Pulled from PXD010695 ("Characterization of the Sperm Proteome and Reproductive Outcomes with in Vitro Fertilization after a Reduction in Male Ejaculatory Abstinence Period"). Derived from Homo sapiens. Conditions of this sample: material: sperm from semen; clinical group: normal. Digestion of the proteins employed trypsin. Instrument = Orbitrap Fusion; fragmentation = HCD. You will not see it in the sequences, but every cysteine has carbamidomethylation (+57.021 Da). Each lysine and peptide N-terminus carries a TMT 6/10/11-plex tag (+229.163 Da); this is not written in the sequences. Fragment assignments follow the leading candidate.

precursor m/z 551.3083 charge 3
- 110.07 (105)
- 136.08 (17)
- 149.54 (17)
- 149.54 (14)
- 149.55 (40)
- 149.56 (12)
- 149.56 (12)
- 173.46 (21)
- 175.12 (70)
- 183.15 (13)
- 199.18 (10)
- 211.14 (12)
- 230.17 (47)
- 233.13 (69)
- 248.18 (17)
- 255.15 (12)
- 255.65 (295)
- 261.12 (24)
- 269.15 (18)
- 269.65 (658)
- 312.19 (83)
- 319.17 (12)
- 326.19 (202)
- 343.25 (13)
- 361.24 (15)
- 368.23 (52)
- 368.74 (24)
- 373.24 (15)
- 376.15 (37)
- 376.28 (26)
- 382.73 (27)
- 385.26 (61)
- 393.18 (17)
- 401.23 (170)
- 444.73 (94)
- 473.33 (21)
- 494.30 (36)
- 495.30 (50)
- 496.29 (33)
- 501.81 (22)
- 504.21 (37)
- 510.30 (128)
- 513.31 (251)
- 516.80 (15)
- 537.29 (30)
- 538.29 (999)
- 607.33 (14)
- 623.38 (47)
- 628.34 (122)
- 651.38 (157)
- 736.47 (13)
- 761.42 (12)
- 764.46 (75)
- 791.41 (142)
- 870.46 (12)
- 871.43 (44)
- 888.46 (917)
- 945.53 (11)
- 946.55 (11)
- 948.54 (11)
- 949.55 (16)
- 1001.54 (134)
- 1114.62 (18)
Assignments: y1 175.12 | y3 385.26 | y4 513.31 | y5 628.34 | y6 791.41 | y7 888.46 | y7^2+ 444.73 | y8 1001.54 | y9 1114.62 | b3 401.23 | b4 538.29 | b4^2+ 269.65 | b5 651.38 | b5^2+ 326.19 | b6 764.46 | b6^2+ 382.73 | y3-NH3 368.23 | y4-H2O 495.30 | y4-NH3 496.29 | y7-NH3 871.43 | a3 373.24 | a4 510.30 | a5 623.38 | a6 736.47 | internal LP-CO 183.15 | internal LP 211.14 | internal PY-CO 233.13 | internal PY 261.12 | internal PYD 376.15 | internal PYDQ 504.21 | immonium H 110.07 | immonium Y 136.08 | cleaved tag 230.17
Rank 1: GGGHILPYDQPLR (high, 99%)
Elemental formula: C72[13C]4H119N20[15N]O20 | Calculated mass: 1650.9045 Da | Precursor mass error: -0.9 ppm | Intensity explained: 85% | Taxon: Homo sapiens | Measured neutral mass: 1650.903 Da